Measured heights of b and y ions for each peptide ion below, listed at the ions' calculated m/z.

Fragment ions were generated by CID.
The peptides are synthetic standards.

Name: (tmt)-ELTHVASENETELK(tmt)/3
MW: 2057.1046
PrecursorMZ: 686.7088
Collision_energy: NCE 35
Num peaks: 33
355.71 40 b4 2+
359.21 4 b1
376.28 45 y1
405.24 32 b5 2+
440.76 39 b6 2+
472.30 6 b2
484.27 18 b7 2+
489.36 61 y2
548.80 25 b8 2+
573.34 17 b3
589.81 2 y8 2+
605.82 46 b9 2+
618.40 41 y3
625.33 3 y9 2+
670.34 100 b10 2+
674.86 57 y10 2+
710.40 22 b4
719.45 62 y4
720.86 39 b11 2+
743.39 3 y11 2+
785.38 82 b12 2+
793.91 3 y12 2+
809.47 16 b5
841.93 52 b13 2+
848.49 15 y5
850.46 3 y13 2+
880.51 19 b6
962.54 23 y6
967.54 3 b7
1091.58 6 y7
1096.58 4 b8
1178.61 12 y8
1249.65 7 y9

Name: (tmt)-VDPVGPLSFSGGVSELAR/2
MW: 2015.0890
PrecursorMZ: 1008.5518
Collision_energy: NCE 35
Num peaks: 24
329.24 4 b1
359.24 2 y3
444.27 56 b2
541.32 2 b3
640.39 7 b4
697.41 6 b5
731.40 1 y7
786.92 1 y16 2+
788.43 3 y8
875.46 5 y9
907.55 3 b7
1022.53 3 y10
1109.56 5 y11
1141.65 2 b9
1228.68 2 b10
1319.70 11 y13
1342.72 1 b12
1376.72 20 y14
1441.79 2 b13
1475.79 2 y15
1572.84 100 y16
1657.86 3 b15
1687.86 7 y17
1841.98 2 b17

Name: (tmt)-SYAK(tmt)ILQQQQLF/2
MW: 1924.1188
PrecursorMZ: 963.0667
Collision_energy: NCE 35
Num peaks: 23
317.20 1 b1
480.27 3 b2
551.30 2 b3
567.87 5 b6 2+
631.90 10 b7 2+
663.35 2 y5
695.93 17 b8 2+
759.96 42 b9 2+
791.40 2 y6
804.97 1 y11 2+
823.99 100 b10 2+
880.53 95 b11 2+
904.49 3 y7
908.56 13 b4
1017.57 1 y8
1021.64 14 b5
1134.73 19 b6
1262.79 17 b7
1374.83 3 y9
1390.85 10 b8
1445.87 2 y10
1518.90 5 b9
1608.93 1 y11

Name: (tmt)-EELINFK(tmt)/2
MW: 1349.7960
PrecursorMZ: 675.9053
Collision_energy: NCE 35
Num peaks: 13
359.21 40 b1
375.74 2 y4 2+
376.28 43 y1
488.26 96 b2
523.34 49 y2
601.34 95 b3
637.39 100 y3
714.42 65 b4
750.47 71 y4
828.47 43 b5
863.56 68 y5
975.53 32 b6
992.60 48 y6

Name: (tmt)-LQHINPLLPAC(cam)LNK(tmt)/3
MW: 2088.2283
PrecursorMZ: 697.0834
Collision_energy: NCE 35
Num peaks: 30
304.69 2 b3 2+
361.23 2 b4 2+
376.28 6 y1
382.22 2 y4 2+
418.25 20 b5 2+
466.27 28 y6 2+
466.78 30 b6 2+
471.31 2 b2
490.32 12 y2
523.32 56 b7 2+
579.86 100 b8 2+
603.40 9 y3
608.37 5 b3
628.39 17 b9 2+
663.91 9 b10 2+
684.90 7 y10 2+
721.46 7 b4
743.92 5 b11 2+
763.43 9 y4
800.47 9 b12 2+
809.97 2 y12 2+
834.47 4 y5
835.50 16 b5
857.49 3 b13 2+
931.52 82 y6
932.55 35 b6
1044.61 7 y7
1045.64 6 b7
1158.72 20 b8
1254.74 2 y9

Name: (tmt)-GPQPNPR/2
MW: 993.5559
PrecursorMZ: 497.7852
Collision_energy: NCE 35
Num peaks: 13
175.12 15 y1
272.17 20 y2
287.19 18 b1
306.17 1 y5 2+
384.24 4 b2
386.21 2 y3
483.27 35 y4
512.30 69 b3
609.36 4 b4
611.33 2 y5
708.38 34 y6
723.40 100 b5
820.45 16 b6

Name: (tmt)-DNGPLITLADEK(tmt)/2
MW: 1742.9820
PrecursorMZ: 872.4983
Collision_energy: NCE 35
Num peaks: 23
345.20 17 b1
376.28 27 y1
459.24 14 b2
505.32 100 y2
516.26 15 b3
613.31 5 b4
614.87 1 y9 2+
620.35 20 y3
691.38 29 y4
726.40 40 b5
804.47 24 y5
839.48 69 b6
905.51 72 y6
940.53 16 b7
1018.60 22 y7
1053.61 15 b8
1124.65 16 b9
1131.68 3 y8
1228.73 21 y9
1239.68 87 b10
1285.76 21 y10
1368.72 18 b11
1399.80 18 y11

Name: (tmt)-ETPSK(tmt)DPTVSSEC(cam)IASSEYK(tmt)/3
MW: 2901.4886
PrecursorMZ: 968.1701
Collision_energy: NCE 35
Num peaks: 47
359.21 5 b1
376.28 7 y1
460.26 6 b2
501.31 3 b5 2+
539.34 14 y2
558.82 100 b6 2+
607.35 1 b7 2+
644.35 2 b4
657.87 9 b8 2+
658.32 3 y9 2+
668.38 6 y3
701.84 1 y10 2+
707.40 12 b9 2+
745.36 1 y11 2+
750.92 6 b10 2+
755.41 13 y4
794.89 6 y12 2+
842.45 22 y5
845.41 5 y13 2+
858.96 2 b12 2+
893.94 8 y14 2+
913.48 29 y6
938.97 19 b13 2+
951.45 2 y15 2+
995.51 17 b14 2+
1001.60 2 b5
1026.57 7 y7
1031.03 25 b15 2+
1074.55 1 b16 2+
1116.63 13 b6
1118.06 6 b17 2+
1130.08 1 y16 2+
1173.60 6 y17 2+
1182.59 12 b18 2+
1186.60 11 y8
1213.68 2 b7
1222.12 7 y18 2+
1264.12 7 b19 2+
1272.65 5 y19 2+
1314.73 1 b8
1315.64 4 y9
1402.67 5 y10
1413.80 3 b9
1489.70 11 y11
1588.77 2 y12
1716.91 2 b12
1786.87 30 y14

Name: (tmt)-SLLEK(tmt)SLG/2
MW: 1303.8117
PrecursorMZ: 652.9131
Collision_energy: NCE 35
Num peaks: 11
317.20 19 b1
430.29 26 b2
515.34 57 b5 2+
543.37 34 b3
558.86 100 b6 2+
615.40 89 b7 2+
633.41 43 y4
672.41 38 b4
762.46 32 y5
875.54 36 y6
988.62 25 y7

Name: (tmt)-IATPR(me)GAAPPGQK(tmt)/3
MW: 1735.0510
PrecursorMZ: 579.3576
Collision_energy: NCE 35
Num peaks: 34
188.64 2 y1 2+
252.67 1 y2 2+
329.71 23 y4 2+
343.25 15 b1
376.28 16 y1
378.23 100 y5 2+
391.76 10 b5 2+
414.29 11 b2
420.27 6 b6 2+
449.27 1 y7 2+
455.79 8 b7 2+
477.78 15 y8 2+
491.31 27 b8 2+
504.33 8 y2
515.34 25 b3
539.83 9 b9 2+
561.36 29 y3
562.84 11 y9 2+
588.36 2 b10 2+
611.37 14 y10 2+
612.39 3 b4
616.87 6 b11 2+
658.41 45 y4
661.89 11 y11 2+
680.90 14 b12 2+
697.41 67 y12 2+
755.46 71 y5
782.51 19 b5
826.50 8 y6
839.53 1 b6
897.54 4 y7
910.57 2 b7
954.56 12 y8
981.60 12 b8

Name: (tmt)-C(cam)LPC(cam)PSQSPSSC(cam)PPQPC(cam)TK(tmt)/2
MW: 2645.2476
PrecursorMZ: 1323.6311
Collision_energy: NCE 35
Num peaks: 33
376.28 1 y1
390.20 4 b1
477.32 4 y2
503.28 15 b2
600.34 1 b3
637.35 2 y3
734.41 52 y4
760.37 16 b4
857.42 1 b5
862.47 4 y5
943.95 4 y15 2+
944.45 7 b6
959.52 11 y6
1023.97 3 y16 2+
1056.57 100 y7
1072.51 34 b7
1129.03 12 y18 2+
1159.54 31 b8
1216.60 17 y8
1256.60 2 b9
1303.63 7 y9
1343.63 5 b10
1390.67 4 y10
1430.66 9 b11
1487.72 34 y11
1574.75 20 y12
1590.69 46 b12
1687.74 3 b13
1702.81 2 y13
1784.80 2 b14
1789.84 1 y14
1886.89 17 y15
1912.86 29 b15

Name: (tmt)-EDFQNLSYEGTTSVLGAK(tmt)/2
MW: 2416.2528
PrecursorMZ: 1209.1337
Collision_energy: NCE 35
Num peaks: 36
359.21 5 b1
376.28 28 y1
447.31 8 y2
474.24 49 b2
504.33 42 y3
617.42 44 y4
621.31 16 b3
677.87 11 y11 2+
716.49 14 y5
721.39 10 y12 2+
749.37 32 b4
777.93 2 y13 2+
803.52 25 y6
834.95 10 y14 2+
863.41 100 b5
904.57 22 y7
976.49 66 b6
1005.61 12 y8
1062.64 85 y9
1063.53 71 b7
1191.68 47 y10
1226.59 16 b8
1354.74 42 y11
1355.63 84 b9
1412.65 10 b10
1441.77 68 y12
1513.70 10 b11
1554.86 36 y13
1614.75 8 b12
1668.90 20 y14
1701.78 7 b13
1796.96 6 y15
1800.85 11 b14
1913.93 23 b15
1944.03 22 y16
1970.95 7 b16

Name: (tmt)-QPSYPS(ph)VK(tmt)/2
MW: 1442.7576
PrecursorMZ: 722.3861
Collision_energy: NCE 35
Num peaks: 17
358.23 75 b1
370.20 5 y4 2+
376.28 40 y1
455.28 1 b2
475.34 52 y2
495.25 8 y6 2+
542.31 8 b3
543.78 4 y7 2+
642.34 23 y3
705.38 100 b4
739.40 19 y4
802.43 4 b5
902.46 6 y5
969.43 11 b6
989.49 41 y6
1068.50 7 b7
1086.54 39 y7